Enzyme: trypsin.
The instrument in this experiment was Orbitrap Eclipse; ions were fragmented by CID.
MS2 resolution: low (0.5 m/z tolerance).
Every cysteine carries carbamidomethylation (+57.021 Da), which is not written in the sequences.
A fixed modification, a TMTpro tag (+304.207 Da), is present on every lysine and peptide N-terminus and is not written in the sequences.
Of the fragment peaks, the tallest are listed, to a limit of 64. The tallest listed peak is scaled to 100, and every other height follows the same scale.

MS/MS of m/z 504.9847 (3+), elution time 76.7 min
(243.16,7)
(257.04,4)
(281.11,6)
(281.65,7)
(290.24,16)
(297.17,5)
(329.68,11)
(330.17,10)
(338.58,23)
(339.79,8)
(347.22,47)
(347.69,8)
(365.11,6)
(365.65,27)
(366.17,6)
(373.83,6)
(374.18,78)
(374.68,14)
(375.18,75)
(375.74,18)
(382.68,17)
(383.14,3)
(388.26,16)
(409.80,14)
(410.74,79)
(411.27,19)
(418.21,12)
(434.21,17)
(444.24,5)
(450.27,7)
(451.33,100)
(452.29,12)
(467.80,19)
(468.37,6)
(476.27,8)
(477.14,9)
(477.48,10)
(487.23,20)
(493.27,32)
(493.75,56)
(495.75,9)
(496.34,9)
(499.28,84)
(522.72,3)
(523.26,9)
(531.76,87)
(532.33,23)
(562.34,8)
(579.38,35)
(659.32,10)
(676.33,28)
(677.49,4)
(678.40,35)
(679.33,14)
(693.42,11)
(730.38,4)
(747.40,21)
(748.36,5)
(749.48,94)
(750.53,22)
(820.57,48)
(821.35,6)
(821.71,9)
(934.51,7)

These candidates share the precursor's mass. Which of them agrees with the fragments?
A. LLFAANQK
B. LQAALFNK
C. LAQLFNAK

A, which is LLFAANQK. Per candidate, the matched b and y ions number 12 for A, 2 for B and 4 for C.

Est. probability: 99%
Annotation:
y1+: 451.33
b4+: 749.48
b7++: 531.76
prec-H2O+++: 499.28
b5++: 410.74
b5+: 820.57
y3++: 347.22
b3+: 678.40
y2+: 579.38
b4+ isotope: 750.53
y4-NH3+: 747.40
b6++: 467.80
b4++: 375.74
y4++: 382.68
y2++: 290.24
b3+ isotope: 679.33
b1+ or y5++: 418.21
y1+ isotope: 452.29
y3+: 693.42
y2-NH3+: 562.34
b6+: 934.51
y4-NH3+ isotope: 748.36